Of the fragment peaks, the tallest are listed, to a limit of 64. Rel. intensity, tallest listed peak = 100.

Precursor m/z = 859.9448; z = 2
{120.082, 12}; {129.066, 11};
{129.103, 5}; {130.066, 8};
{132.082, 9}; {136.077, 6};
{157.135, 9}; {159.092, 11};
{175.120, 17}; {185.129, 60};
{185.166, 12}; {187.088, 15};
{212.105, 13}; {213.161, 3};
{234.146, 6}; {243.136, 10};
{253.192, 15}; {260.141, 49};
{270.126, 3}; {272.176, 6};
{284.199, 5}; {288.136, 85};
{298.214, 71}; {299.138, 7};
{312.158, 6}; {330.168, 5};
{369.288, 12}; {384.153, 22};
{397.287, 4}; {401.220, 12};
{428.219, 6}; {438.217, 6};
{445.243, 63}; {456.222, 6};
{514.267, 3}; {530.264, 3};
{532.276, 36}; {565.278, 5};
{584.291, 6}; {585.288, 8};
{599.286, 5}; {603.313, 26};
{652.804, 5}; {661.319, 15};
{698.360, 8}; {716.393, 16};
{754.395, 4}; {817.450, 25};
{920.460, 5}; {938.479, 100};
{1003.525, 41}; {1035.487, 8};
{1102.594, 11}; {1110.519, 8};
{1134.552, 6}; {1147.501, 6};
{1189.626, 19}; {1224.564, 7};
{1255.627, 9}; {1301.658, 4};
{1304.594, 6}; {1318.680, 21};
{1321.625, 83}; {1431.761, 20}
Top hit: TWIESVWTLASPNSK - very strong
Elemental formula: C79H119N19O24; Theoretical neutral mass: 1717.8675 Da; Precursor mass error: +4.4 ppm; Bonds covered: 11 of 14; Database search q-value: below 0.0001; Neutral mass: 1717.875 Da; Order not shown by the fragments: T1-W2, P12-N13, S14-K15
Ion assignments: 129.103 is y1-H2O+; 157.135 is internal LA-CO; 159.092 is immonium W; 185.129 is internal LA; 212.105 is internal PN; 234.146 is y2+; 243.136 is internal IE; 260.141 is a2+; 270.126 is b2-H2O+; 288.136 is b2+; 299.138 is internal SPN; 312.158 is internal IES-H2O; 330.168 is internal IES; 401.220 is b3+; 428.219 is y4-NH3+; 445.243 is y4+; 514.267 is y5-H2O+; 530.264 is b4+; 532.276 is y5+; 599.286 is b5-H2O+; 603.313 is y6+; 698.360 is b6-H2O+; 716.393 is y7+; 817.450 is y8+; 1003.525 is y9+; 1102.594 is y10+; 1189.626 is y11+; 1318.680 is y12+; 1431.761 is y13+

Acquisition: The sample under study is from Arabidopsis thaliana. Sample conditions: strain: Col-0; genotype: wild type; material: seedlings (cotyledons); treatment: lincomycin; time: 6 days after sowing; extract: soluble protein fraction. Cleavage enzyme: trypsin. Instrument of acquisition: Q Exactive.